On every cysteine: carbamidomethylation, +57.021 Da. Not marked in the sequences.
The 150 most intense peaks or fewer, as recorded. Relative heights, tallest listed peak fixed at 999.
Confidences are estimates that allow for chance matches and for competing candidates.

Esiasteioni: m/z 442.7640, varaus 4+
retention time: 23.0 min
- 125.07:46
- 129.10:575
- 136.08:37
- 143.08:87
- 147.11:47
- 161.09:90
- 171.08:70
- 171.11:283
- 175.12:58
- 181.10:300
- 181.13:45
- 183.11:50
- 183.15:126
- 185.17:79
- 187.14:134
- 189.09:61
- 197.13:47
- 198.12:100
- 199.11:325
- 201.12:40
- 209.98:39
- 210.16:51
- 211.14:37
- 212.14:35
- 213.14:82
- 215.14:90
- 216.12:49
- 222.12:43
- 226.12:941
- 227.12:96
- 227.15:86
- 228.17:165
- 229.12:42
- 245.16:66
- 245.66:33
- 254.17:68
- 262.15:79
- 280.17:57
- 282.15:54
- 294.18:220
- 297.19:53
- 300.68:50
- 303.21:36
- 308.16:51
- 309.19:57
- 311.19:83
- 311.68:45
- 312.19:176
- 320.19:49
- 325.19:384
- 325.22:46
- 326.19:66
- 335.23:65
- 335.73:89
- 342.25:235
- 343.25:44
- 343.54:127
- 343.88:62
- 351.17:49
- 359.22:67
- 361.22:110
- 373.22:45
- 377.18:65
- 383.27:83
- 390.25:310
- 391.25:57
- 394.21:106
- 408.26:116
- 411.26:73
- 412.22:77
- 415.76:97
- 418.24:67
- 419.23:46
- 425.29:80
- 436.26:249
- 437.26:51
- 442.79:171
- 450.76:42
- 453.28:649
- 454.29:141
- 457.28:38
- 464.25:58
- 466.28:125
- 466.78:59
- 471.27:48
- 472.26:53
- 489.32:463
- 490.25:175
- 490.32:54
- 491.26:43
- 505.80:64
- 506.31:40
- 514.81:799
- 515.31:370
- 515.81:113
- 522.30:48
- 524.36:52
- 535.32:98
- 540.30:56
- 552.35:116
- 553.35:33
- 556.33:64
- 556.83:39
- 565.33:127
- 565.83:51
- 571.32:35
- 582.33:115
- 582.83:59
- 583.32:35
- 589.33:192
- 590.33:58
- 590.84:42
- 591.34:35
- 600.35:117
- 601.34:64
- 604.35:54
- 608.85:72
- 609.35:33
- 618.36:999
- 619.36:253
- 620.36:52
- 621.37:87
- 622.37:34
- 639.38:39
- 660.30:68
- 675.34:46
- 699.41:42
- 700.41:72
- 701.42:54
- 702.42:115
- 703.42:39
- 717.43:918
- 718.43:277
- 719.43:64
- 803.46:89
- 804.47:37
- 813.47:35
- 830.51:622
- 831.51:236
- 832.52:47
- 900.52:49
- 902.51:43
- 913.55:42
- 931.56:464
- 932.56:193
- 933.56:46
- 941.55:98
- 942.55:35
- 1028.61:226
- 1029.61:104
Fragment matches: 147.11 y1 | 303.21 y2 | 390.25 y3 | 489.32 y4 | 245.16 y4++ | 618.36 y5 | 717.43 y6 | 359.22 y6++ | 830.51 y7 | 415.76 y7++ | 931.56 y8 | 466.28 y8++ | 311.19 y8+++ | 1028.61 y9 | 514.81 y9++ | 343.54 y9+++ | 565.33 y10++ | 608.85 y11++ | 228.17 b2 | 325.22 b3 | 453.28 b4 | 227.15 b4++ | 552.35 b5 | 639.38 b6 | 320.19 b6++ | 129.10 y1-H2O | 373.22 y3-NH3 | 600.35 y5-H2O | 300.68 y5-H2O++ | 699.41 y6-H2O | 913.55 y8-H2O | 457.28 y8-H2O++ | 505.80 y9-H2O++ | 556.33 y10-H2O++ | 210.16 b2-H2O | 211.14 b2-NH3 | 436.26 b4-NH3 | 535.32 b5-NH3 | 621.37 b6-H2O | 311.68 b6-NH3++ | 425.29 a4 | 524.36 a5 | 161.09 internal-ST-CO | 171.08 internal-ST-H2O | 171.11 internal-TP-CO | 181.10 internal-TP-H2O | 187.14 internal-TL-CO | 189.09 internal-ST | 197.13 internal-VP | 198.12 internal-PQ-CO | 199.11 internal-TP | 201.12 internal-VE-CO | 215.14 internal-TL | 226.12 internal-PQ | 229.12 internal-VE | 294.18 internal-PTL-H2O | 312.19 internal-PTL | 325.19 internal-VPQ | 411.26 internal-PTLV | 412.22 internal-PQVS | 540.30 internal-PTLVE | 227.12 internal-PQ 13C | 326.19 internal-VPQ 13C | 343.88 y9+++ 13C | 391.25 y3 13C | 437.26 b4-NH3 13C | 454.29 b4 13C | 466.78 y8++ 13C | 490.32 y4 13C | 506.31 y9-H2O++ 13C | 515.31 y9++ 13C | 515.81 y9++ 13C2 | 553.35 b5 13C | 556.83 y10-H2O++ 13C | 565.83 y10++ 13C | 609.35 y11++ 13C | 619.36 y5 13C | 620.36 y5 13C2 | 622.37 b6-H2O 13C | 718.43 y6 13C | 719.43 y6 13C2 | 831.51 y7 13C | 832.52 y7 13C2 | 932.56 y8 13C | 933.56 y8 13C2 | 1029.61 y9 13C
Match: KVPQVSTPTLVEVSRK, probability 99%
Chemical formula: C78H138N22O24
Precursor error: +0.8 ppm
Bonds covered: 14 of 15
Order not shown by the fragments: K1-V2

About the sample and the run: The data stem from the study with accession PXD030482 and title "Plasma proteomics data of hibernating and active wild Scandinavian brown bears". Source organism: Ursus arctos arctos. The digesting enzyme was trypsin. Run on Q Exactive HF, fragmented with HCD.